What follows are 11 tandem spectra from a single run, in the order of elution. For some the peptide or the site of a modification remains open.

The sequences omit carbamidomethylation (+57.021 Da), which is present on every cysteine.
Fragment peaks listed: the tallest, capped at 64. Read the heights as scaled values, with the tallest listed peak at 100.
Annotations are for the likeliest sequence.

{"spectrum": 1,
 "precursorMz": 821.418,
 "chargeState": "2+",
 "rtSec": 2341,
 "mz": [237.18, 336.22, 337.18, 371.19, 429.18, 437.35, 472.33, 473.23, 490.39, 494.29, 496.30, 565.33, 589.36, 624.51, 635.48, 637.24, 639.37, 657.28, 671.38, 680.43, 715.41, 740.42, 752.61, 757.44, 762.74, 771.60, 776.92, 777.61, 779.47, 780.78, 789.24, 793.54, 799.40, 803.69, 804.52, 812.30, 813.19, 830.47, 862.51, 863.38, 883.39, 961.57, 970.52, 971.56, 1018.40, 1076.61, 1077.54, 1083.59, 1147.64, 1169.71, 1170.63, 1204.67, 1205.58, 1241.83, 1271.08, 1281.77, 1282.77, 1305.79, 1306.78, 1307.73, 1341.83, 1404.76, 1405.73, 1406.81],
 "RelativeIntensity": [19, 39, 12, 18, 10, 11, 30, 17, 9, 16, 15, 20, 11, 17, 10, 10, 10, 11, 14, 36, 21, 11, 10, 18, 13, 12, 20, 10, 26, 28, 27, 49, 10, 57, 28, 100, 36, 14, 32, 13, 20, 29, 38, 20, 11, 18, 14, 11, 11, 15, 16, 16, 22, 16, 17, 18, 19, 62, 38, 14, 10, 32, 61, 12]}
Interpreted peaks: 237.18 [b2+]; 336.22 [b3+]; 371.19 [y3+]; 437.35 [b4+]; 472.33 [y4+]; 494.29 [b5+]; 565.33 [b6+]; 680.43 [b7+]; 715.41 [y6+]; 771.60 [y14++]; 779.47 [b8+]; 812.30 [p-H2O++]; 862.51 [y7+]; 863.38 [y7+ isotope]; 961.57 [y8+]; 1076.61 [y9+]; 1077.54 [y9+ isotope]; 1147.64 [y10+]; 1169.71 [b11+]; 1204.67 [y11+]; 1305.79 [y12+]; 1306.78 [y12+ isotope]; 1404.76 [y13+]
Rank 1: VHVTGADVM[Oxidation]GWTPVR selected as M+1
Certainty: 99%
Bonds covered: 11 of 14
From protein: Probable endolytic peptidoglycan transglycosylase RlpA (rlpA, U1FE69)
Residues: 68-82

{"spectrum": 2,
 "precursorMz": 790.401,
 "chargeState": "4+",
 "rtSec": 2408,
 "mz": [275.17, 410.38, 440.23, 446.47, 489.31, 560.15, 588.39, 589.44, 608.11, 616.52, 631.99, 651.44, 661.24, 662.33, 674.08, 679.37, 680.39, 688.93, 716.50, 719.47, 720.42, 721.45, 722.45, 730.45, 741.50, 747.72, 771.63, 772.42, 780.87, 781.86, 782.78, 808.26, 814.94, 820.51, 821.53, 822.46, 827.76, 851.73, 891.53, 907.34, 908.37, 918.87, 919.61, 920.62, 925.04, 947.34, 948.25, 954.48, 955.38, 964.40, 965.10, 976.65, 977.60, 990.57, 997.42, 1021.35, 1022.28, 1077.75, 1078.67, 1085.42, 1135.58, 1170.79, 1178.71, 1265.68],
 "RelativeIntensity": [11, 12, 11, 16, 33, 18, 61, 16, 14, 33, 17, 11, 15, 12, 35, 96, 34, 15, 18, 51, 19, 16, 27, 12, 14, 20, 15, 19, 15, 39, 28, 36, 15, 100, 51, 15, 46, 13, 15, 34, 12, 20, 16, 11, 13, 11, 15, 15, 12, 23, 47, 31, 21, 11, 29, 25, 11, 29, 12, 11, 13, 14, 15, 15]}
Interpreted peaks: 275.17 [y2+]; 446.47 [b8++]; 489.31 [y4+]; 588.39 [y5+]; 589.44 [y5+ isotope]; 616.52 [b11++]; 651.44 [a6+]; 674.08 [b12++]; 679.37 [b6+]; 680.39 [b6+ isotope]; 719.47 [y6+]; 720.42 [y6+ isotope]; 730.45 [b13++]; 747.72 [b20+++]; 781.86 [y14++]; 820.51 [y7+]; 821.53 [y7+ isotope]; 827.76 [y22+++]; 891.53 [b8+]; 907.34 [y16++]; 919.61 [y8+]; 920.62 [y8+ isotope]; 954.48 [y25+++]; 964.40 [y17++]; 976.65 [y9+]; 977.60 [y9+ isotope]; 990.57 [b9+]; 1021.35 [y18++]; 1077.75 [y10+]; 1078.67 [y10+ isotope]; 1085.42 [y19++]; 1178.71 [y11+]; 1265.68 [y12+]
Rank 1: GIKENHPDVQIN[Deamidated]LHCHSTTGVTMVTLQK
Certainty: 80%
Other candidates: GIKENHPDVQ[Deamidated]INLHCHSTTGVTMVTLQK [15%]
From protein: Oxaloacetate decarboxylase (H641_04583, U1FCV3)
Residues: 193-220

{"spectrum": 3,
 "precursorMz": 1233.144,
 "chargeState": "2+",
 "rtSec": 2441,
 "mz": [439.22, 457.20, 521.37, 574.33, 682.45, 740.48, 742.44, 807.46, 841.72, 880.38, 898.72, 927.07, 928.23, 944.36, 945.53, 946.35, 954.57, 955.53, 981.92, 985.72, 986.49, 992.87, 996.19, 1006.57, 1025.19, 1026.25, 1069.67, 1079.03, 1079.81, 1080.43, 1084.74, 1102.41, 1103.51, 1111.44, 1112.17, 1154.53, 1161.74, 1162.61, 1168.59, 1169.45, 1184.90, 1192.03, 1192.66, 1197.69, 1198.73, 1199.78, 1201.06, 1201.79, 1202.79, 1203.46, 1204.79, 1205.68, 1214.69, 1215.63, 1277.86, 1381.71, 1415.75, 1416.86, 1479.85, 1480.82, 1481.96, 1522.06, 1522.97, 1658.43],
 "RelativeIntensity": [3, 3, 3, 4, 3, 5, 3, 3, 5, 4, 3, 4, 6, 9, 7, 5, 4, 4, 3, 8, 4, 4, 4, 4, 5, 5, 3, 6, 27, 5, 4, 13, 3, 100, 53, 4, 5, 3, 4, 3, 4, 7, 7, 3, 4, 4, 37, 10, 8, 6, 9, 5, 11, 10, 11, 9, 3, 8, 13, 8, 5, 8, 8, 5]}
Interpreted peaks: 682.45 [y7-NH3+]; 807.46 [b7+]; 944.36 [b8+]; 945.53 [b8+ isotope]; 985.72 [y11+]; 1084.74 [y12+]; 1111.44 [b22++]; 1154.53 [b10+]; 1197.69 [y13+]; 1479.85 [b13+]; 1480.82 [b13+ isotope]
Rank 1: AM[Oxidation]QEHGHHPLLLVGGATGLIGDPK selected as M+1
Certainty: 55%
Other candidates: something unlisted [45%]

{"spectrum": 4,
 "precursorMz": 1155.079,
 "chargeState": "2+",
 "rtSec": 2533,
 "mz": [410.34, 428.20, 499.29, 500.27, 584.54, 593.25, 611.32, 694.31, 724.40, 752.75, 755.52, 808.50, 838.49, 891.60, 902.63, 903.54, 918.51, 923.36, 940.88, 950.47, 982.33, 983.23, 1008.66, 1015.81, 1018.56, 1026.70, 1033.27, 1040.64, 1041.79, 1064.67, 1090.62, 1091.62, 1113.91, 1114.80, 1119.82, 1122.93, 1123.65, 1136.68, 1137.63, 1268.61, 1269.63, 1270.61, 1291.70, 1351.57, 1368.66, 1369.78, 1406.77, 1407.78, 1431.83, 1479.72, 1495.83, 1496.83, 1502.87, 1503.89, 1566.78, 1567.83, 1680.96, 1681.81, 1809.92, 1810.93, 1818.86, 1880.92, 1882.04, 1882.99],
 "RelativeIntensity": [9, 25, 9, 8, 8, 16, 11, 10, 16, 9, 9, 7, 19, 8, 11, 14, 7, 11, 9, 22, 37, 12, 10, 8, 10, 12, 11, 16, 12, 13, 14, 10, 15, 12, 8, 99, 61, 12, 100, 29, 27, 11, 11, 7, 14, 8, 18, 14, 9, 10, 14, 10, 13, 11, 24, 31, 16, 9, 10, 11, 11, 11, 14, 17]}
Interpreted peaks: 410.34 [y4-H2O+]; 428.20 [y4+]; 499.29 [y5+]; 611.32 [b6-H2O+ or y6-NH3+]; 724.40 [b7-H2O+]; 903.54 [y9+]; 982.33 [y19++]; 1018.56 [y10+]; 1033.27 [y20++]; 1040.64 [b10+]; 1041.79 [b10+ isotope]; 1136.68 [b11-H2O+]; 1137.63 [b11-NH3+]; 1269.63 [y12+]; 1270.61 [y12+ isotope]; 1291.70 [b12+]; 1351.57 [y13-NH3+]; 1368.66 [y13+]; 1369.78 [y13+ isotope]; 1406.77 [b13+]; 1407.78 [b13+ isotope]; 1479.72 [y14-NH3+]; 1567.83 [y15+]; 1680.96 [y16+]; 1810.93 [b17+]; 1882.04 [b18+]; 1882.99 [b18+ isotope]
Rank 1: MLTPSVIAQVNHDM[Oxidation]AGQ[Deamidated]APSPK
Certainty: 75%
Other candidates: MLTPSVIAQVNHDM[Oxidation]AGQAPSPK selected as M+1 [10%]; something unlisted [15%]
From protein: Transcription termination/antitermination protein NusG (nusG, U1EU03)
Residues: 226-247

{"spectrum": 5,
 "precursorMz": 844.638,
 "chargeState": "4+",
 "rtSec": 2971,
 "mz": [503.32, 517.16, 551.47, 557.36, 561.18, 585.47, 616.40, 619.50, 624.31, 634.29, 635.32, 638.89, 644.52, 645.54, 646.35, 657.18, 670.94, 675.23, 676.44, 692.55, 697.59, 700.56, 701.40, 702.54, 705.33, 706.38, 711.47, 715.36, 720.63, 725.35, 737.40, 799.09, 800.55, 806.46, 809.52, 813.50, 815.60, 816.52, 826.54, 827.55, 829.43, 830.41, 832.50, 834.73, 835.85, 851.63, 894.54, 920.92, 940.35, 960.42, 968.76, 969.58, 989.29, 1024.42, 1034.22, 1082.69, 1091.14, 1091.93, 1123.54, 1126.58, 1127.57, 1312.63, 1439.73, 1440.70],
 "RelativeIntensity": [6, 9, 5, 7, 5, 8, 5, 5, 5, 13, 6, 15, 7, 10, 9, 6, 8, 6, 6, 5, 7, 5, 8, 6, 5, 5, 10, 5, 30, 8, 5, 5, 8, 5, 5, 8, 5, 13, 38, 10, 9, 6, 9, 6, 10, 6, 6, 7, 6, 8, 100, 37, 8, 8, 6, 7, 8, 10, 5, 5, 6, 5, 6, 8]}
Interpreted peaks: 624.31 [y5+]; 638.89 [y11++]; 701.40 [b6+]; 720.63 [b12++]; 725.35 [y6+]; 806.46 [y14++]; 968.76 [y18++]; 1024.42 [b8+]; 1034.22 [y19++]; 1091.14 [y20++]; 1123.54 [b9+]; 1126.58 [y21++]; 1439.73 [b12+]
Rank 1: VHDSVYYCVANMPGAVPHTSTYSLTNSTM[Oxidation]R selected as M+1
Certainty: 85%
Other candidates: something unlisted [15%]
Bonds covered: 10 of 29
From protein: Alanine dehydrogenase (H641_02918, U1F0M3)
Residues: 290-319

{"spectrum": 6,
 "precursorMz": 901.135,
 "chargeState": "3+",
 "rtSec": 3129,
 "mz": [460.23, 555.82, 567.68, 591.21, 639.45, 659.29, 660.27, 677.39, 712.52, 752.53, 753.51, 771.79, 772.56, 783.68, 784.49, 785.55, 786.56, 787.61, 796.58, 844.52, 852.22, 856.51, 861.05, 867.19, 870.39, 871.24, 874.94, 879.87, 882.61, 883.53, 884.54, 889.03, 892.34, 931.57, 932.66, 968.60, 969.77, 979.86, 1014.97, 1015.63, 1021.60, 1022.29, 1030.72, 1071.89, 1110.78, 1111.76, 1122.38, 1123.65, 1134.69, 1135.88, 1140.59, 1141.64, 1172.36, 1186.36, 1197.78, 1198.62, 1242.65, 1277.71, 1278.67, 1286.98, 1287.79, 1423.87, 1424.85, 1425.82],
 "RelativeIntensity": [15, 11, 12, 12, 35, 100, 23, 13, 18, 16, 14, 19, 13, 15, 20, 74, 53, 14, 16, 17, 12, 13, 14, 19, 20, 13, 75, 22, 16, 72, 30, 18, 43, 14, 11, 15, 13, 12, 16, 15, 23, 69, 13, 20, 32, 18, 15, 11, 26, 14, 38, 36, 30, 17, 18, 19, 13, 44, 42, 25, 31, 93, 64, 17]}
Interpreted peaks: 460.23 [y4+]; 639.45 [b13++]; 659.29 [b7+]; 660.27 [b7+ isotope]; 677.39 [b21+++]; 712.52 [y14++]; 752.53 [b15++]; 844.52 [b17++]; 867.19 [y17++]; 879.87 [b18++]; 968.60 [b10+]; 979.86 [b20++]; 1014.97 [b21++]; 1021.60 [y20++]; 1071.89 [b22++]; 1110.78 [y11+]; 1111.76 [y11+ isotope]; 1123.65 [b12-NH3+]; 1140.59 [b12+]; 1172.36 [y23++]; 1197.78 [y12+]; 1277.71 [b13+ or b26++]; 1286.98 [y26++]; 1423.87 [y14+]; 1424.85 [y14+ isotope]
Rank 1: KGGDEGDPIVTAHPESPAAQAIVELAK selected as M+1
Certainty: 95%
Bonds covered: 14 of 26

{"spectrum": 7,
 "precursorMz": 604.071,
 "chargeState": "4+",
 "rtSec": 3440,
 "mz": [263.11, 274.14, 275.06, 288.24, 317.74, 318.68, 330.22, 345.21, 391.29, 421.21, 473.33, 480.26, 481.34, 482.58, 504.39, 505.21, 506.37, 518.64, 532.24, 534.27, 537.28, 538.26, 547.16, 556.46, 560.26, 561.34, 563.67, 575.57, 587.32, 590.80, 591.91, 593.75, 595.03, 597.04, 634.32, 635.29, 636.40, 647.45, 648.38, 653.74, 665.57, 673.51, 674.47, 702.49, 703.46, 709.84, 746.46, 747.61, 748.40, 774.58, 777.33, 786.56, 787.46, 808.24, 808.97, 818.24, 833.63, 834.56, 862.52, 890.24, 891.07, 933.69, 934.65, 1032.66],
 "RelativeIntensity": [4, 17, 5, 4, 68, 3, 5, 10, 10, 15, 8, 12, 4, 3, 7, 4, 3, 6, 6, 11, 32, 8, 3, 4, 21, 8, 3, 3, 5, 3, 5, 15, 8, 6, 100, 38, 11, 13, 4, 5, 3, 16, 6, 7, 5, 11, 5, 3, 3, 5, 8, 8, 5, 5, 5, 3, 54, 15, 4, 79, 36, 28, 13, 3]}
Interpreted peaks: 317.74 [y6++]; 480.26 [y4+]; 481.34 [y4+ isotope]; 537.28 [y5+]; 538.26 [y5+ isotope]; 593.75 [b16+++]; 634.32 [y6+]; 635.29 [y6+ isotope]; 673.51 [y13-H2O++]; 702.49 [b13++]; 833.63 [b15++]; 862.52 [y8+]; 890.24 [b16++]
Rank 1: LIKDEEPSHIAVAFDLPGGTFR selected as M+1
Certainty: 90%
Bonds covered: 6 of 21
From protein: DNA polymerase I (polA, U1FAR7)
Residues: 49-70

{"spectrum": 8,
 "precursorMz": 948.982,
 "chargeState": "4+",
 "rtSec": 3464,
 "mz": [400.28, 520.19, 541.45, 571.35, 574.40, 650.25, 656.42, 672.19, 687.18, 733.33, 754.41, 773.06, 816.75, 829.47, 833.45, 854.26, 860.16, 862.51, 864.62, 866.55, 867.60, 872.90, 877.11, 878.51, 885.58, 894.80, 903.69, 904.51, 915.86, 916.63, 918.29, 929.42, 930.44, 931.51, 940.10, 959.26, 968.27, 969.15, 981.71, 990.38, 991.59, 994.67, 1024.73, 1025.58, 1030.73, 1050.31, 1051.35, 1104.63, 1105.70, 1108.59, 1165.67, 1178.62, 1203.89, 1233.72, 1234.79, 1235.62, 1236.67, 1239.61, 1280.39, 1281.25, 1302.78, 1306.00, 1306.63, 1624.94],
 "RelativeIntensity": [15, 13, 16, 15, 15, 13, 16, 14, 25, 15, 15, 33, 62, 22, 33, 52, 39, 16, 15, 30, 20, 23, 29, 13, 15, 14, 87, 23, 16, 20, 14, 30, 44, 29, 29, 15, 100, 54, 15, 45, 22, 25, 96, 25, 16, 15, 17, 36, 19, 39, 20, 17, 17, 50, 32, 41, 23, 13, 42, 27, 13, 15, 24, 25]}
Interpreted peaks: 541.45 [b5+]; 574.40 [y5+]; 773.06 [y14++]; 816.75 [b15++ or y15++]; 854.26 [y24+++]; 860.16 [y16++]; 862.51 [b8+]; 872.90 [b16++]; 903.69 [y17++]; 929.42 [b17++]; 959.26 [y18-H2O++]; 968.27 [y18++]; 1024.73 [y9+]; 1025.58 [y9+ isotope]; 1104.63 [b10+]; 1105.70 [b10+ isotope]; 1233.72 [b11+]; 1234.79 [b11+ isotope]; 1280.39 [y24++]
Rank 1: KLAEVTGYEIEPADDLIESSSDNGAYITVHSAIKR selected as M+1
Certainty: 55%
Other candidates: KLAEVTGYEIEPADDLIESSSDN[Deamidated]GAYITVHSAIKR [20%]; something unlisted [25%]

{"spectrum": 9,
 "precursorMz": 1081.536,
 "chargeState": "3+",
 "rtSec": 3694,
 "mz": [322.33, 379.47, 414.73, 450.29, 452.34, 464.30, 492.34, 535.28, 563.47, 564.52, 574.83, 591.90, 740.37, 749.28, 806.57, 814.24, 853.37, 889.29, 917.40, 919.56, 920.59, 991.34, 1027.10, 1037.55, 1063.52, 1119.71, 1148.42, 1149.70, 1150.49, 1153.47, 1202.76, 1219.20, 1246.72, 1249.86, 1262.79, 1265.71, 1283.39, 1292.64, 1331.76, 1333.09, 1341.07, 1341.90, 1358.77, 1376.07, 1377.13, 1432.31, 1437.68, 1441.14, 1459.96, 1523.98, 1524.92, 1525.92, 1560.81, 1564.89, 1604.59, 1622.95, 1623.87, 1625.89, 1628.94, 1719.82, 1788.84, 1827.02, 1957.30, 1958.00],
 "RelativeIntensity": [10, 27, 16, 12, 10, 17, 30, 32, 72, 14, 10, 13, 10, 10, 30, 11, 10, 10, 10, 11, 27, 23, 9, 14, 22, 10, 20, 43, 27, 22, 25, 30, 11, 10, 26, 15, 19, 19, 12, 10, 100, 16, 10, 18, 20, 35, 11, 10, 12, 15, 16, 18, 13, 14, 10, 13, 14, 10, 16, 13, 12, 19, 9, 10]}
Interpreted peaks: 379.47 [b4+]; 492.34 [b5+]; 563.47 [b6+]; 564.52 [b6+ isotope]; 749.28 [y7+]; 806.57 [y8+]; 917.40 [b18++]; 919.56 [y9+ or b10+]; 991.34 [b19++]; 1149.70 [b12+]; 1219.20 [b24++]; 1262.79 [y13+]; 1283.39 [b26++ or y25-H2O++]; 1331.76 [y26-H2O++]; 1341.07 [y26++]; 1376.07 [y27++]; 1524.92 [y15+]; 1525.92 [b31-H2O++]; 1623.87 [y16+]
Rank 1: LGAHLAPGTTVMHEGFVN[Deamidated]FNAGTLGASMVEGR
Certainty: 60%
Other candidates: LGAHLAPGTTVMHEGFVNFN[Deamidated]AGTLGASMVEGR [15%]; LGAHLAPGTTVMHEGFVNFNAGTLGASMVEGR selected as M+1 [15%]

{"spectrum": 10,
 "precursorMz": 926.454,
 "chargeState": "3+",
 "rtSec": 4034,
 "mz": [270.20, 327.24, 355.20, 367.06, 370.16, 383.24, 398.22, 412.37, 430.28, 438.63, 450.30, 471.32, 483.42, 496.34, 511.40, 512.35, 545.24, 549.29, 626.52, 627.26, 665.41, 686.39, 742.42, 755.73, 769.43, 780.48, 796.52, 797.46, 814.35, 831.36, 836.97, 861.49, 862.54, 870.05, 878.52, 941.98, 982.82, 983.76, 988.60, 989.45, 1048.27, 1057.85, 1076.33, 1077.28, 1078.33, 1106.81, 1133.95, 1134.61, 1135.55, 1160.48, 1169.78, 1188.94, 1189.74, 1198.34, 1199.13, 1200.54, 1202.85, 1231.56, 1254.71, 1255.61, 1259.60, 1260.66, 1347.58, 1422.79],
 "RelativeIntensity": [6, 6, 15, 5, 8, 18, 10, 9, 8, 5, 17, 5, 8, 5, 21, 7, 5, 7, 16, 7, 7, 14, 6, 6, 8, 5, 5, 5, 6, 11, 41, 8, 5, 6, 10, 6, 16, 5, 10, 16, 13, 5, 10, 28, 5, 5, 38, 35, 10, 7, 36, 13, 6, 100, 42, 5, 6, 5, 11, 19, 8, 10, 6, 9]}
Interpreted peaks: 270.20 [b3+]; 383.24 [b4+]; 412.37 [a5+]; 450.30 [y4+]; 483.42 [a6+]; 511.40 [b6+]; 512.35 [b6+ isotope]; 549.29 [y5+]; 626.52 [b7+]; 665.41 [b8-H2O+]; 686.39 [y6+]; 769.43 [y7-H2O+]; 796.52 [b9-H2O+]; 814.35 [b9+]; 861.49 [y16++]; 982.82 [y18++]; 989.45 [y9+]; 1048.27 [y19++]; 1076.33 [y20++]; 1133.95 [y21++]; 1169.78 [y22++]; 1198.34 [y23++]; 1254.71 [y24++]; 1259.60 [y12+]; 1422.79 [y13+]
Rank 1: LGVIGAN[Deamidated]GMIEADIYGNVN[Deamidated]STHVMGSR
Certainty: 80%
Other candidates: LGVIGAN[Deamidated]GMIEADIYGN[Deamidated]VNSTHVMGSR [15%]

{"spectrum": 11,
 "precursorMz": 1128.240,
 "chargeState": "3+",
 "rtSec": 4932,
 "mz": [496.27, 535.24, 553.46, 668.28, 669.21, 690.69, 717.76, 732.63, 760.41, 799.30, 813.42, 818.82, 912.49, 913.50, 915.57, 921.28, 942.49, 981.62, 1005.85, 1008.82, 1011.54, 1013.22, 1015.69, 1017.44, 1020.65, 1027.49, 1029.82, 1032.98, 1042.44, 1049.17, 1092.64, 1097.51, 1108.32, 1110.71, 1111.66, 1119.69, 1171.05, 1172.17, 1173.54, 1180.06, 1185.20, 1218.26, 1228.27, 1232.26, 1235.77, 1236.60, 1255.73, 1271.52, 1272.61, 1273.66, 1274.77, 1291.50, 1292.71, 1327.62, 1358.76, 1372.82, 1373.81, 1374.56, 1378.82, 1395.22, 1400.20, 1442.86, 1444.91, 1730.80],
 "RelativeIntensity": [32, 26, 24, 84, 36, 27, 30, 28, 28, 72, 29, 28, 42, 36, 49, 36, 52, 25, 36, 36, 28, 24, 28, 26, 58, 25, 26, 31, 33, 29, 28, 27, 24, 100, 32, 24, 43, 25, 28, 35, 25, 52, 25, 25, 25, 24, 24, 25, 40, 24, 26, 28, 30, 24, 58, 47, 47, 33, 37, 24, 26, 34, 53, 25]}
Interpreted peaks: 496.27 [y4+]; 535.24 [b5+]; 668.28 [y6+]; 669.21 [y6+ isotope]; 799.30 [y7+]; 912.49 [y8+]; 1005.85 [b20++]; 1011.54 [y9+]; 1042.44 [b10+]; 1171.05 [y22++]; 1271.52 [y24++]; 1292.71 [b25++]; 1327.62 [y25++]; 1372.82 [y12+]; 1373.81 [y12+ isotope]
Rank 1: KDAGYPPLVTPSSQIVGTQAVFN[Deamidated]VLMGN[Deamidated]GEYK
Certainty: 40%
Other candidates: KDAGYPPLVTPSSQIVGTQAVFNVLMGN[Deamidated]GEYK selected as M+1 [20%]; KDAGYPPLVTPSSQIVGTQ[Deamidated]AVFNVLMGN[Deamidated]GEYK [10%]; KDAGYPPLVTPSSQ[Deamidated]IVGTQAVFNVLMGN[Deamidated]GEYK [10%]; something unlisted [20%]

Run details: The sample derives from Cutibacterium granulosum DSM 20700. The peptides result from digestion with trypsin. Fragment spectra were generated by CID and measured on Orbitrap Fusion Lumos. MS2 resolution: low (0.5 m/z tolerance).